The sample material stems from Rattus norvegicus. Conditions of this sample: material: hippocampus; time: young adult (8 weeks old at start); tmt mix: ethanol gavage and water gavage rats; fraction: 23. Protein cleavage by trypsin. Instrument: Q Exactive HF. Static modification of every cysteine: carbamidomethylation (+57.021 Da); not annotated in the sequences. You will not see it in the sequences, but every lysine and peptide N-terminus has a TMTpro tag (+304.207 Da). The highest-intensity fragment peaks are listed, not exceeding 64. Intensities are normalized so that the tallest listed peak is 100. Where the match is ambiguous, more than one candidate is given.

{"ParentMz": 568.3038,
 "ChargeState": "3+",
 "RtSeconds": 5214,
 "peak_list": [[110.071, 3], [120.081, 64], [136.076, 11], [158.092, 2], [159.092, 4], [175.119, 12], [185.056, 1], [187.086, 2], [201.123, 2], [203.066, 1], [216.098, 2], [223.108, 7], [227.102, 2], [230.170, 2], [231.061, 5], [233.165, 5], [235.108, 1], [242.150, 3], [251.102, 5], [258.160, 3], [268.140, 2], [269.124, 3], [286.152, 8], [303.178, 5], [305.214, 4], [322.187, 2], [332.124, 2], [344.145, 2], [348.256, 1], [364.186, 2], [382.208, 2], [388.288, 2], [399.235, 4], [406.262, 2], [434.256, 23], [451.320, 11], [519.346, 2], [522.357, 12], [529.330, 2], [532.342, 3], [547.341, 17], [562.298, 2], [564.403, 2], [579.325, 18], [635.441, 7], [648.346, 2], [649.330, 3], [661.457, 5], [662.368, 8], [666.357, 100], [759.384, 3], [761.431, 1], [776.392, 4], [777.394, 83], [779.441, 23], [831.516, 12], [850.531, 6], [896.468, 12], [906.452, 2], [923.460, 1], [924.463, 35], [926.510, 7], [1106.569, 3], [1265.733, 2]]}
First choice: ELN(+0.98)DFISYLQR (firm, 99%)
PTMs: deamidation on N3
Chemical formula: C71[13C]7H120N16[15N]2O24
Monoisotopic mass: 1701.8898 Da
Matched intensity: 82%
Bond coverage: 9 of 10
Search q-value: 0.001
Species: Rattus norvegicus
Observed mass: 1701.890 Da
Labelled peaks: 120.08 = imm(F), 136.08 = imm(Y), 158.09 = y1-NH3, 175.12 = y1, 201.12 = internal-IS, 203.07 = internal-N(+0.98)D-CO, 223.11 = internal-SY-CO, 231.06 = internal-N(+0.98)D, 242.15 = internal-LQ, 251.10 = internal-SY, 286.15 = y2-NH3, 303.18 = y2, 305.21 = intact tag, 344.15 = internal-LN(+0.98)D, 364.19 = internal-ISY, 399.24 = y3-NH3, 406.26 = a1, 434.26 = b1, 519.35 = a2, 529.33 = b2-H2O, 547.34 = b2, 562.30 = prec-H2O^3+, 579.33 = y4, 648.35 = y5-H2O, 649.33 = y5-NH3, 662.37 = b3, 666.36 = y5, 759.38 = b4-H2O, 761.43 = y6-H2O, 777.39 = b4, 779.44 = y6, 896.47 = a5, 906.45 = b5-H2O, 924.46 = b5, 926.51 = y7, 1106.57 = b7-H2O